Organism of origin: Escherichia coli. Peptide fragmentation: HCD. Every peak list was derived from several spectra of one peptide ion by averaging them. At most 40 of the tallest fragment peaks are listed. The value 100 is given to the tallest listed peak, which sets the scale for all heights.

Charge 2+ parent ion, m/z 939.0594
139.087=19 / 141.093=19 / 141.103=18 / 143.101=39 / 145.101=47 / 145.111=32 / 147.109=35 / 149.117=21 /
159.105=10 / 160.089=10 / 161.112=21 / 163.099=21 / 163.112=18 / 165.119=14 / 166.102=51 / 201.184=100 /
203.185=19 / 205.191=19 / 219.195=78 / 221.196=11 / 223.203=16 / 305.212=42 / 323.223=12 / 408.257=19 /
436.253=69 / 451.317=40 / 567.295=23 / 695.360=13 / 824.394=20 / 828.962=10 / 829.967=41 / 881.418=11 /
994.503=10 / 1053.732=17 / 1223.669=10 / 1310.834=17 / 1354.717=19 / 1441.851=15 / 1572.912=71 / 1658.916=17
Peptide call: [iTRAQ8plex]-MMGAEGLK[iTRAQ8plex]K[iTRAQ8plex]
How sure: 99%
Modified residues: an iTRAQ 8-plex tag on the N-terminus, an iTRAQ 8-plex tag on K8 and an iTRAQ 8-plex tag on K9; Chemical formula: C61[13C]21H145N20[15N]3O21S2; Calculated monoisotopic mass: 1876.1042 Da; Source protein: Glycine dehydrogenase (decarboxylating) (gcvP, P33195); Position in protein: 772-780; Taxon: Escherichia coli; Residues the ladder does not order: G3-A4
Fragment ions: 305.21 tag ion, 408.26 a1, 436.25 b1, 451.32 y1, 567.30 b2, 695.36 b4, 824.39 b5, 881.42 b6, 994.50 b7, 1053.73 y4, 1310.83 y7, 1441.85 y8